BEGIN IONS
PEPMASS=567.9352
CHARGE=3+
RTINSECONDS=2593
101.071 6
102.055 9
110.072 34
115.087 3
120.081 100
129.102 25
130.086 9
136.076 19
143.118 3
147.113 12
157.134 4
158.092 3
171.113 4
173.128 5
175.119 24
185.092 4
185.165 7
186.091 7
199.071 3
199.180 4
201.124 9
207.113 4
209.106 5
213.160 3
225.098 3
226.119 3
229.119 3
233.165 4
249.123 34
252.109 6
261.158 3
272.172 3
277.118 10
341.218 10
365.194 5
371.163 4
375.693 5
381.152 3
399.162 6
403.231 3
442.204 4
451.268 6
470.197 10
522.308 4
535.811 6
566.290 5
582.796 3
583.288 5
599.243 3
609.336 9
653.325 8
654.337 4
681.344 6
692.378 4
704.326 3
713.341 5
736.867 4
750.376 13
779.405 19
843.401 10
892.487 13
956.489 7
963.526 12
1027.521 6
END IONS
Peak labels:
  120.081 Imm-F
  249.123 a2
  110.072 Imm-H
  175.119 y1
  779.405 y7-64
  136.076 Imm-Y
  892.487 y8-64
  963.526 y9-64
  277.118 b2
  843.401 y7
  609.336 y5
  102.055 Imm-E
  201.124 int(IS)
  956.489 y8
  681.344 y13-64^2+
  1027.521 y9
  399.162 int(SSSH)
  451.268 y3
  173.128 int(IS-28)
  713.341 y13^2+
  209.106 int(HA)
  522.308 y4
  692.378 y6-64
  158.092 y1-17
  225.098 int(SH)
  582.796 y10^2+
Possible sequences:
1. FESSSHAISM(ox)SAYLR: confident
Formula: C73H112N20O25S | Monoisotopic mass: 1700.7828 Da | Precursor error: +0.6 ppm | Explained intensity: 63% | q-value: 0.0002 | Protein: Exocyst complex component 4 (EXOC4, Q96A65)

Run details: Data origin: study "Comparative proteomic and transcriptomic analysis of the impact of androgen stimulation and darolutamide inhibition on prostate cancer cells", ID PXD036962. The analysed material came from Homo sapiens. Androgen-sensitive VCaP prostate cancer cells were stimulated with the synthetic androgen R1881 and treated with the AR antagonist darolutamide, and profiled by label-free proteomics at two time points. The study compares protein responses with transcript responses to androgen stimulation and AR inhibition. Sample details: strain: VCaP; material: prostate cancer cell line. Protease: trypsin. Recorded with HCD fragmentation (instrument: Q Exactive Plus).